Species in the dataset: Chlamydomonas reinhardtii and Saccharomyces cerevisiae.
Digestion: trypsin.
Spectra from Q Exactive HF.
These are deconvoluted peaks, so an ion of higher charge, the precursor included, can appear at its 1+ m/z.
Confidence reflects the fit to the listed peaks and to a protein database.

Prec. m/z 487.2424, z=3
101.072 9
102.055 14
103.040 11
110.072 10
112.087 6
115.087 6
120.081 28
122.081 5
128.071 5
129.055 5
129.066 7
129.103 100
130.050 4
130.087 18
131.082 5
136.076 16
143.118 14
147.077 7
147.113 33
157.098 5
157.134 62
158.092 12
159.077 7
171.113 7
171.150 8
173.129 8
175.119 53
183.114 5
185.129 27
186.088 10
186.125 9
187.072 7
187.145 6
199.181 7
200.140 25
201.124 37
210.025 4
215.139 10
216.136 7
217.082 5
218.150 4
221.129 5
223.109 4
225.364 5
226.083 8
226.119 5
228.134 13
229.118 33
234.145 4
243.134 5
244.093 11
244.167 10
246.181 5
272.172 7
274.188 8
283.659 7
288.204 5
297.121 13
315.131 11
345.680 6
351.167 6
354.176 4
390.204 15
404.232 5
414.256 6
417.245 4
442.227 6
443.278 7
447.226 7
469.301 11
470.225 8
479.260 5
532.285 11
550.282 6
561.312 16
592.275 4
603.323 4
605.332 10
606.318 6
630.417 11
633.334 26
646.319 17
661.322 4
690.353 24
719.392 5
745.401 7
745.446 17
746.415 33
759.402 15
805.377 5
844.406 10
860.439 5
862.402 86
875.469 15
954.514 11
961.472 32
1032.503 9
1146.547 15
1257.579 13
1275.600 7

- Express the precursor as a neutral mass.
  Taking the proton mass 1.00728 off the m/z and then multiplying by 3 gives 1458.705 Da.

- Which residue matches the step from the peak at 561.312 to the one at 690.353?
  The step is 129.041; glutamate (E) has residue mass 129.043 and matches it.

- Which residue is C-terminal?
  Arginine [R].

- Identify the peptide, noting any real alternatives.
  ALENAVGDEGNSKR
Probability correct: 99%

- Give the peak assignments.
  175.119 y1, 561.312 y5, 690.353 y6, 345.680 y6++, 805.377 y7, 862.402 y8, 961.472 y9, 1032.503 y10, 1146.547 y11, 1275.600 y12, 185.129 b2, 158.092 y1-NH3, 1257.579 y12-H2O, 157.134 a2, 228.134 internal-AVG, 297.121 internal-ENA-H2O, 315.131 internal-ENA, 102.055 E immonium, 112.087 R-NH3 immonium

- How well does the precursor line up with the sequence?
  The error is -0.6 ppm relative to the theoretical m/z of 487.2427.

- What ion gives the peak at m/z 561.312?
  The ion observed at m/z 561.312 is y5. It represents the last 5 residues (GNSKR), charge 1+.